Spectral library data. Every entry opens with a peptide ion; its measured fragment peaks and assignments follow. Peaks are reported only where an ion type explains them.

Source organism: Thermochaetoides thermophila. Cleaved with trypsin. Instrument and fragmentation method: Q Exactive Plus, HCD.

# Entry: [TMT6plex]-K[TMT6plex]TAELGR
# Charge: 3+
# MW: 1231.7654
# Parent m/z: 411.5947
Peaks
112.087  15 [immonium R-NH3]; 158.092  26 [y1-NH3]; 175.119  61 [y1]; 215.113  12 [y2-NH3]
230.170  47 [tag ion]; 294.217  10 [b1(2+)]; 344.741  11 [b2(2+)]; 345.223  37 [y3]
380.259  23 [b3(2+)]; 444.780  100 [b4(2+)]; 474.266  10 [y4]; 501.323  24 [b5(2+)]
529.836  27 [b6(2+)]; 545.303  15 [y5]; 646.350  34 [y6]
Certainty: very high, 99%

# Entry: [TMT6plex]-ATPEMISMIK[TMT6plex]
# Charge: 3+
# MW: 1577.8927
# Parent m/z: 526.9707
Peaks
104.053  24 [immonium M]; 191.084  7 [internal-SM-CO]; 201.123  4 [internal-IS]; 219.079  4 [internal-SM]
230.169  15 [tag ion]; 301.206  5 [b1]; 376.274  73 [y1]; 402.254  20 [b2]
489.358  74 [y2]; 600.353  8 [a4]; 620.399  25 [y3]; 628.348  100 [b4]
707.430  67 [y4]; 731.395  15 [a5]; 741.378  3 [b5-H2O]; 759.389  95 [b5]
820.514  7 [y5]; 844.480  3 [a6]; 872.473  10 [b6]; 941.494  18 [b7-H2O]
959.504  10 [b7]; 1090.547  3 [b8]
Certainty: very high, 99%

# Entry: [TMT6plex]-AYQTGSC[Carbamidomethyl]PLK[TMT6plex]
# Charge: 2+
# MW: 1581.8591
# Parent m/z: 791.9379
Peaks
230.170  100 [tag ion]; 273.212  24 [a1]; 301.207  61 [b1]; 376.275  65 [y1]
436.275  11 [a2]; 464.270  45 [b2]; 564.333  12 [a3]; 586.412  89 [y3]
592.329  57 [b3]; 665.382  8 [a4]; 693.376  25 [b4]; 746.443  30 [y4]
750.395  16 [b5]; 782.930  25 [p-H2O(2+)]; 783.427  52 [p-NH3(2+)]; 809.435  11 [a6]
833.477  20 [y5]; 837.430  32 [b6]; 890.498  43 [y6]; 969.464  20 [a7]
991.544  57 [y7]; 997.461  45 [b7]; 1102.572  8 [y8-NH3]; 1119.603  24 [y8]
1179.602  9 [a9]; 1207.596  21 [b9]; 1282.663  37 [y9]
Certainty: very high, 99%

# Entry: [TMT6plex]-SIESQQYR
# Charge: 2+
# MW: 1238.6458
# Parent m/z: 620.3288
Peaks
136.075  27 [immonium Y]; 158.092  18 [y1-NH3]; 175.118  68 [y1]; 230.170  100 [tag ion]
317.201  34 [b1]; 321.155  19 [y2-NH3]; 430.284  19 [b2]; 559.328  66 [b3]
611.322  43 [p-H2O(2+)]; 646.360  34 [b4]; 681.330  48 [y5]; 810.369  27 [y6]
874.484  17 [a6]; 902.477  55 [b6]; 923.458  38 [y7]
Certainty: very high, 99%

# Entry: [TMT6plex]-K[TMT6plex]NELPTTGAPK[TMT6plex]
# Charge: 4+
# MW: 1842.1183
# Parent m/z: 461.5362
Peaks
230.170  16 [tag ion]; 237.167  57 [y2(2+)]; 376.275  56 [y1]; 415.759  44 [b3(2+)]
472.301  82 [b4(2+)]; 473.328  100 [y2]; 562.347  16 [b6-H2O(2+)]; 571.352  16 [b6(2+)]
601.387  7 [y4]; 612.872  10 [b7-H2O(2+)]; 621.875  9 [b7(2+)]; 641.381  18 [b8-H2O(2+)]
650.387  42 [b8(2+)]; 685.907  5 [b9(2+)]; 830.513  5 [b3]; 943.596  11 [b4]
Certainty: very high, 99%